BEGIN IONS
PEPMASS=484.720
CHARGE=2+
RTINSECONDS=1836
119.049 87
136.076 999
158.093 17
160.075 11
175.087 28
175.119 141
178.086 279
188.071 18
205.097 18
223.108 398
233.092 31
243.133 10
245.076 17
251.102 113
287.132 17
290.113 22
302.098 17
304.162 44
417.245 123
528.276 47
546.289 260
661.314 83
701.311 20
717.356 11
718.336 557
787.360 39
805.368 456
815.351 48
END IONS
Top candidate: YSGDQ[+0.9840]LER (99%)
Theoretical neutral mass: 967.4247 Da
Share of listed intensity explained: 87%
Backbone bonds with an ion: 7 of 7
Protein's organism: Homo sapiens
Residues whose order the peaks leave open: none
Fragment annotation:
- 175.119: y1
- 304.162: y2
- 417.245: y3
- 546.289: y4
- 661.314: y5
- 718.336: y6
- 805.368: y7
- 251.102: b2
- 158.093: y1-NH3
- 287.132: y2-NH3
- 528.276: y4-H2O
- 701.311: y6-NH3
- 787.360: y7-H2O
- 233.092: b2-H2O
- 290.113: b3-H2O
- 223.108: a2
- 243.133: internal Q[+0.9840]L
- 245.076: internal DQ[+0.9840]
- 302.098: internal GDQ[+0.9840]
- 136.076: Imm-Y

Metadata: In terms of species, the sample is from Homo sapiens. The protease used was trypsin. Fragmentation method: HCD.